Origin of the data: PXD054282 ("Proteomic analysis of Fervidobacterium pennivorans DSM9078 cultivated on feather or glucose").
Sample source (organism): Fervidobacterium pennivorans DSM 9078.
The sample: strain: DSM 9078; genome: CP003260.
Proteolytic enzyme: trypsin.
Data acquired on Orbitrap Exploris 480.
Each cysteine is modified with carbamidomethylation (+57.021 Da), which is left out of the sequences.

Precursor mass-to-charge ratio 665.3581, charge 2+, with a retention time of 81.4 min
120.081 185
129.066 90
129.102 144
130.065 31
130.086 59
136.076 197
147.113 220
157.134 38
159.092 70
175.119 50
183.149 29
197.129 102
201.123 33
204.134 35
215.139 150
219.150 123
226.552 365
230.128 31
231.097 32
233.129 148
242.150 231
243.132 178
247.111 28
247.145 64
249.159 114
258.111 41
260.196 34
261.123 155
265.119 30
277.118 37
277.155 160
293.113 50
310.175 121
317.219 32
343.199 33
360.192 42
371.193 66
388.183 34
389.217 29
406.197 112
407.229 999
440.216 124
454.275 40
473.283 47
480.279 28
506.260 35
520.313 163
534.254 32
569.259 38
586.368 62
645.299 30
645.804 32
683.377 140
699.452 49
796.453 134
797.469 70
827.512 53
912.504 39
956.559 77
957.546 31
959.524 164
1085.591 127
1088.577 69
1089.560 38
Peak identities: 147.113 y1+ +K | 310.175 y2+ +Y | 407.229 y3+ +P | 520.313 y4+ +I | 683.377 y5+ +Y | 796.453 y6+ +I | 959.524 y7+ +Y | 129.066 b2+ +GA | 242.150 b3+ +L | 371.193 b4+ +E | 534.254 b5+ +Y | 129.102 y1-H2O+ | 130.086 y1-NH3+ | 389.217 y3-H2O+ | 343.199 a4+ | 506.260 a5+ | 215.139 int LE-CO | 233.129 int PY-CO | 243.132 int LE | 249.159 int YI-CO | 261.123 int PY | 265.119 int EY-CO | 277.155 int YI | 293.113 int EY | 388.183 int LEY-H2O | 406.197 int LEY | 440.216 int YIY | 569.259 int EYIY | 136.076 imm(Y)
Likeliest peptide: GALEYIYIPYK
Assignment confidence: 99%
Formula: C66H96N12O17 | Mass error: +0.0 ppm | Bond coverage: 9 of 10 | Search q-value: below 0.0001 | From protein: PDZ domain-containing protein (Ferpe_0387, H9UAI4) | Neutral mass: 1328.702 Da | Order taken from the database: G1-A2